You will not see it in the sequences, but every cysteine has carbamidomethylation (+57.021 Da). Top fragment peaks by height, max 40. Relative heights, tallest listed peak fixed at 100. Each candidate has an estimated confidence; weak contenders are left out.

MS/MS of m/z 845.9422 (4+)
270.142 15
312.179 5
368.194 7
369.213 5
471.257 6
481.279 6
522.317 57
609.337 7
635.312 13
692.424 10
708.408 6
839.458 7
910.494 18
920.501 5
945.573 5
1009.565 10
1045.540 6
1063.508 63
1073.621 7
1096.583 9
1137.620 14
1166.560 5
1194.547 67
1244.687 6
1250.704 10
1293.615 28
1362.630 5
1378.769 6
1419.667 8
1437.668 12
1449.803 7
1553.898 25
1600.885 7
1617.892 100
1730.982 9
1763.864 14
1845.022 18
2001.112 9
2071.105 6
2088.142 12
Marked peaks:
  270.142 b2
  312.179 y2
  368.194 int(PAAQ)
  369.213 b3
  481.279 int(PAAQL)
  522.317 y4
  609.337 int(PAAQLQ)
  635.312 b5
  692.424 y6
  839.458 y7
  910.494 y8
  1009.565 y9
  1063.508 b9
  1073.621 y10-CH4SO
  1137.620 y10
  1166.560 a10
  1194.547 b10
  1250.704 y11
  1293.615 b11
  1362.630 b12-H2O
  1378.769 y12
  1419.667 b13-H2O
  1437.668 b13
  1449.803 y13
  1553.898 y15-CH4SO
  1617.892 y15
  1730.982 y16
  1763.864 b16
  1845.022 y17
  2001.112 y19
  2071.105 y20-NH3
  2088.142 y20
Leading candidate: [Formyl]-LQVEHPTTEMVSGVNLPAAQLQVAM[Oxidation]GIPLHR [85%]
Chemical formula: C147H242N42O45S2 | Theoretical neutral mass: 3379.7381 Da | Error: +0.5 ppm | Observed mass: 3379.740 Da

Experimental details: Source species: Sordaria macrospora. Enzyme used for proteolysis: trypsin. Instrument = Q Exactive HF. Charge deconvolution was applied to those fragments whose charge was readable.